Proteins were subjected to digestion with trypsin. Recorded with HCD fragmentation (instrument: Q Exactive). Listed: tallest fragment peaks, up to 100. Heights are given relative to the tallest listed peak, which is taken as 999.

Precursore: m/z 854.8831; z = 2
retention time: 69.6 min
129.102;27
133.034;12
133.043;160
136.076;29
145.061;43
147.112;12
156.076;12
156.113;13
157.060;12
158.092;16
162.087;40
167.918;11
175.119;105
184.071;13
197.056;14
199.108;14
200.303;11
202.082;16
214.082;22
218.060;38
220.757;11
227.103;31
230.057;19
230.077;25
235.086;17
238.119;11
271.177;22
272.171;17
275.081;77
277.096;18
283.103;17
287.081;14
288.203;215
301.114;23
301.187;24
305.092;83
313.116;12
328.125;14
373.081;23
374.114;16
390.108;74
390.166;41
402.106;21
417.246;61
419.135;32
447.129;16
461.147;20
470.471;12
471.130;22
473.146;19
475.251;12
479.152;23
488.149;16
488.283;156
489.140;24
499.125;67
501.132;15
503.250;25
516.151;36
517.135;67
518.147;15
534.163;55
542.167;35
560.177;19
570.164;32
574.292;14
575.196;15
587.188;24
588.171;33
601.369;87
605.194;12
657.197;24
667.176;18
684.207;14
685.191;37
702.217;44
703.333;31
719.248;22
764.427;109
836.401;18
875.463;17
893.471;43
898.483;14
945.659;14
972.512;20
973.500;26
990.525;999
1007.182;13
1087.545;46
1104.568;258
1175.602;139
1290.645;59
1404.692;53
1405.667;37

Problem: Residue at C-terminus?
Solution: Residue: arginine (R).

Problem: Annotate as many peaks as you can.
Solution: 175.119 = y1; 288.203 = y2; 417.246 = y3; 488.283 = y4; 601.369 = y5; 764.427 = y6; 893.471 = y7; 990.525 = y8; 1104.568 = y9; 1175.602 = y10; 1290.645 = y11; 1404.692 = y12; 145.061 = b2; 305.092 = b3; 419.135 = b4; 534.163 = b5; 605.194 = b6; 719.248 = b7; 158.092 = y1-NH3; 271.177 = y2-NH3; 875.463 = y7-H2O; 972.512 = y8-H2O; 973.500 = y8-NH3; 1087.545 = y9-NH3; 287.081 = b3-H2O; 402.106 = b4-NH3; 516.151 = b5-H2O; 517.135 = b5-NH3; 587.188 = b6-H2O; 588.171 = b6-NH3; 702.217 = b7-NH3; 277.096 = a3; 199.108 = int PE-CO; 202.082 = int ND-CO; 218.060 = int GC[+57.0215]; 227.103 = int PE; 230.077 = int ND; 275.081 = int C[+57.0215]N; 301.114 = int NDA; 390.108 = int C[+57.0215]ND; 390.166 = int PEY; 447.129 = int GC[+57.0215]ND; 461.147 = int C[+57.0215]NDA; 503.250 = int PEYI; 703.333 = int PEYIAE; 133.043 = imm(C(cam)); 136.076 = imm(Y)

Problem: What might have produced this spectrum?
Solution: SGC[+57.0215]NDANPEYIAELR (confidence 99%)

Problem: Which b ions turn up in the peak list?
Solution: b2, b3, b4, b5, b6 and b7.

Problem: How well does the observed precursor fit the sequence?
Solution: Calc. m/z 854.8834, error -0.4 ppm.

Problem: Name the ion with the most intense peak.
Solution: The signal at m/z 990.525 is annotated y8: the last 8 residues (PEYIAELR), charge 1+.